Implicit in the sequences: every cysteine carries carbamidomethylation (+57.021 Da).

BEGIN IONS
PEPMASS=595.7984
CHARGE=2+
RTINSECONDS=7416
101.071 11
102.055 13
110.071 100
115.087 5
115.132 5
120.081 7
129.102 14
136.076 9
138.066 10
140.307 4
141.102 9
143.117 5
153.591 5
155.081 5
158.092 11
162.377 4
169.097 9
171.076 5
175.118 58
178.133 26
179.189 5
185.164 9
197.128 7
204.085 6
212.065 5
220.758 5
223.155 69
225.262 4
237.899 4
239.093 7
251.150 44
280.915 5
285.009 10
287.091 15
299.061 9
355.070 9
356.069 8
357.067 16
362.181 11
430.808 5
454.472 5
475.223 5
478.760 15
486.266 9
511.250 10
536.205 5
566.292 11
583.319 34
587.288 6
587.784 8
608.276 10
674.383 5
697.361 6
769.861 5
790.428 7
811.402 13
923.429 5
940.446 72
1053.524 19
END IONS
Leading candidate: HIENNPPVDR
Confidence in the match: 0.99
Close rivals: none in contention
Mods: none; Molecular formula: C50H79N17O17; Theoretical neutral mass: 1189.5840 Da; Error: -1.5 ppm; Intensity explained: 61%; Bonds covered: 7 of 9; Species: Brugia malayi; Residues whose order the peaks leave open: P7-D9
Ions assigned: 175.118 -> y1 | 486.266 -> y4 | 583.319 -> y5 | 697.361 -> y6 | 811.402 -> y7 | 940.446 -> y8 | 1053.524 -> y9 | 251.150 -> b2 | 608.276 -> b5 | 158.092 -> y1-NH3 | 566.292 -> y5-NH3 | 362.181 -> b3-H2O | 223.155 -> a2 | 587.288 -> precursor-NH3 2+ | 197.128 -> int(PV) | 102.055 -> imm(E) | 110.071 -> imm(H) | 587.784 -> precursor-NH3 2+ iso1

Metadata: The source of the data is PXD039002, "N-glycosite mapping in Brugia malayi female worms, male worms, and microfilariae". Species sampled: Brugia malayi. Sample details: material: whole worms; time: adult male; treatment: PNGase F deglycosylation in 18O water; extract: total tryptic peptides (no enrichment). Enzyme: trypsin. Spectra from Q Exactive.